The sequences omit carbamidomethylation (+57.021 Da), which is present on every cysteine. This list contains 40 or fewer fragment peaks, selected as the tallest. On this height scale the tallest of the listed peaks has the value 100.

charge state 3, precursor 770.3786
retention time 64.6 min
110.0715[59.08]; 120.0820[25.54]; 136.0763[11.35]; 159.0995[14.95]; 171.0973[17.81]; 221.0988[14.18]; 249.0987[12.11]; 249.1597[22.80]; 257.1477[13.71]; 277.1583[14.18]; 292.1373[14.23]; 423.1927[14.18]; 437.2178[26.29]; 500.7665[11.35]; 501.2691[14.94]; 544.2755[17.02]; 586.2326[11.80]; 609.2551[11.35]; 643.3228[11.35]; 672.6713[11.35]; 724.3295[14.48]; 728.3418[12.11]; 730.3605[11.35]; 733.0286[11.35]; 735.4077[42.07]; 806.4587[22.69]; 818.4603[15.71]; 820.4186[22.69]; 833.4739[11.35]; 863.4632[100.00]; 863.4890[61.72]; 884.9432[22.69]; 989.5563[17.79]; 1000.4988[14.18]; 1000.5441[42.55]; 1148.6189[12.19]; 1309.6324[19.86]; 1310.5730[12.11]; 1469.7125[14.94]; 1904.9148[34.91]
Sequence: IYQHEGISSFFHGAFSNVLR
Probability: 0.90
Molecular formula: C107H153N29O29; Theoretical neutral mass: 2308.1389 Da; Precursor mass error: -10.8 ppm; Matched intensity: 51%; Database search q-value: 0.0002
Identified fragments:
  863.4632 y8
  110.0715 Imm-H
  1000.5441 y9
  735.4077 y6
  1904.9148 y17
  437.2178 internal-HEGI
  120.0820 Imm-F
  249.1597 a2
  806.4587 y7
  1309.6324 b11
  277.1583 b2
  728.3418 b6
  136.0763 Imm-Y
  500.7665 y9^2

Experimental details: Species listed for the study: Pan troglodytes and Pongo pygmaeus. Conditions of this sample: material: sperm cells. Cleavage enzyme: trypsin. Acquisition instrument: Orbitrap Fusion.